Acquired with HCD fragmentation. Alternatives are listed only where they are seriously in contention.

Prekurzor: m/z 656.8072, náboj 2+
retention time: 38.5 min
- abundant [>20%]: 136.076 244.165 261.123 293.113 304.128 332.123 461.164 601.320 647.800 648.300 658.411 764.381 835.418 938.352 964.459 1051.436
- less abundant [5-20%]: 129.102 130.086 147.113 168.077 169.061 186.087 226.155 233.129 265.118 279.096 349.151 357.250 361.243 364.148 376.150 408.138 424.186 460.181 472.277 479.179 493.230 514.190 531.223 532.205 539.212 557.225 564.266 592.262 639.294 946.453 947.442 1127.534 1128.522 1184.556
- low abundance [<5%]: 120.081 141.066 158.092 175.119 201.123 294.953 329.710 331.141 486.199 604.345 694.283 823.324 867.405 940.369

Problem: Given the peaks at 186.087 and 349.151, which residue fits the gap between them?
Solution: A difference of 163.064 is observed; it matches tyrosine (Y), residue mass 163.063.

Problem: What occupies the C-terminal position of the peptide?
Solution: Lysine, i.e. K.

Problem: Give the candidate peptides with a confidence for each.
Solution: QGYEAYEDLPK (high, 99%)

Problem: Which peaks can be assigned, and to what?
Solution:
147.113  y_1
244.165  y_2
357.250  y_3
472.277  y_4
601.320  y_5
764.381  y_6
835.418  y_7
964.459  y_8
1127.534  y_9
564.266  y_9++
1184.556  y_10
186.087  b_2
349.151  b_3
129.102  y_1-H2O
130.086  y_1-NH3
226.155  y_2-H2O
946.453  y_8-H2O
947.442  y_8-NH3
168.077  b_2-H2O
169.061  b_2-NH3
331.141  b_3-H2O
332.123  b_3-NH3
460.181  b_4-H2O
461.164  b_4-NH3
531.223  b_5-H2O
532.205  b_5-NH3
694.283  b_6-H2O
823.324  b_7-H2O
938.352  b_8-H2O
1051.436  b_9-H2O
158.092  a_2
647.800  precursor-H2O++
265.118  internal YE-CO
293.113  internal YE
364.148  internal YEA
408.138  internal YED
479.179  internal AYED
136.076  imm Y
648.300  precursor-H2O++ isotope